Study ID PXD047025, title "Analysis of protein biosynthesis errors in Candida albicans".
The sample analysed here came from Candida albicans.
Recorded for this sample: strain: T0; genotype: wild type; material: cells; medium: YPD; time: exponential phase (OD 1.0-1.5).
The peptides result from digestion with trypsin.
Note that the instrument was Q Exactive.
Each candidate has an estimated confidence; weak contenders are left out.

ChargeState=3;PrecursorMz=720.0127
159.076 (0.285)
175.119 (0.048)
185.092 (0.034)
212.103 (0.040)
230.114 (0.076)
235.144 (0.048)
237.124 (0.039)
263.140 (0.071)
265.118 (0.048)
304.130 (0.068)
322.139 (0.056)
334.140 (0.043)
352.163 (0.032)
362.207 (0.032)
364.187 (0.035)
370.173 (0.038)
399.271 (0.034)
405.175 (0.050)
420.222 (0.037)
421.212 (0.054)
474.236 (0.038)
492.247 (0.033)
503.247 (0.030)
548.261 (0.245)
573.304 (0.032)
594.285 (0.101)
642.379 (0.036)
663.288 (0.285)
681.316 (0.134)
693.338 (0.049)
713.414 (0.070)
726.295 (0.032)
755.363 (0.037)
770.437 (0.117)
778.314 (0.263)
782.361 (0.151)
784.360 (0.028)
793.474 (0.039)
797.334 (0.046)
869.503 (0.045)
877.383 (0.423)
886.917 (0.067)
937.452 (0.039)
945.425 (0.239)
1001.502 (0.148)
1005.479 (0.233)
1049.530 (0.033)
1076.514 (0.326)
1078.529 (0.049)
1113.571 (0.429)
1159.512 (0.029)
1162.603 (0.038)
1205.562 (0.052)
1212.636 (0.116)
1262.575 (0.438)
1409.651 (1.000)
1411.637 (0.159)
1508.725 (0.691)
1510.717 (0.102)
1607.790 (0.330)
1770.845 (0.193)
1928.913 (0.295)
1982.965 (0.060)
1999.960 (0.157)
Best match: SAAGTYVVFGEAKVDDMNQR
Posterior probability: 99%
PTMs: none; Calculated monoisotopic mass: 2157.0161 Da; Intensity explained: 70%; Bonds covered: 15 of 19; Measured neutral mass: 2157.016 Da; Residues the ladder does not order: S1-A2, G4-T5, M17-Q19
Peak annotations:
159.076 (0.285) [b2+]
175.119 (0.048) [y1+]
185.092 (0.034) [?]
212.103 (0.040) [b3-H2O+]
230.114 (0.076) [b3+]
235.144 (0.048) [int. YV-CO]
237.124 (0.039) [int. TY-CO]
263.140 (0.071) [int. YV]
265.118 (0.048) [int. TY]
304.130 (0.068) [int. GTY-H2O]
322.139 (0.056) [int. GTY]
334.140 (0.043) [int. FGE]
352.163 (0.032) [?]
362.207 (0.032) [int. YVV]
364.187 (0.035) [int. TYV]
370.173 (0.038) [b5-H2O+]
399.271 (0.034) [?]
405.175 (0.050) [int. FGEA]
420.222 (0.037) [?]
421.212 (0.054) [?]
474.236 (0.038) [?]
492.247 (0.033) [?]
503.247 (0.030) [y8++]
548.261 (0.245) [y4+]
573.304 (0.032) [?]
594.285 (0.101) [y10-H2O++]
642.379 (0.036) [?]
663.288 (0.285) [y5+]
681.316 (0.134) [?]
693.338 (0.049) [?]
713.414 (0.070) [?]
726.295 (0.032) [?]
755.363 (0.037) [?]
770.437 (0.117) [?]
778.314 (0.263) [y6+]
782.361 (0.151) [?]
784.360 (0.028) [?]
793.474 (0.039) [?]
797.334 (0.046) [?]
869.503 (0.045) [?]
877.383 (0.423) [y7+]
886.917 (0.067) [?]
937.452 (0.039) [?]
945.425 (0.239) [?]
1001.502 (0.148) [?]
1005.479 (0.233) [y8+]
1049.530 (0.033) [?]
1076.514 (0.326) [y9+]
1078.529 (0.049) [?]
1113.571 (0.429) [?]
1159.512 (0.029) [?]
1162.603 (0.038) [?]
1205.562 (0.052) [y10+]
1212.636 (0.116) [?]
1262.575 (0.438) [y11+]
1409.651 (1.000) [y12+]
1411.637 (0.159) [?]
1508.725 (0.691) [y13+]
1510.717 (0.102) [?]
1607.790 (0.330) [y14+]
1770.845 (0.193) [y15+]
1928.913 (0.295) [y17+]
1982.965 (0.060) [?]
1999.960 (0.157) [y18+]
Likely interfering peptide: RLMQLAGVEDVYTSSSGSTR, charge 3, m/z 719.69; its peaks: y4+ 420.222, b5+ 642.379, y7+ 681.316, b6+ 713.414, b7+ 770.437, y8+ 782.361, b8+ 869.503, y9+ 945.425, b10+ 1113.571, b11+ 1212.636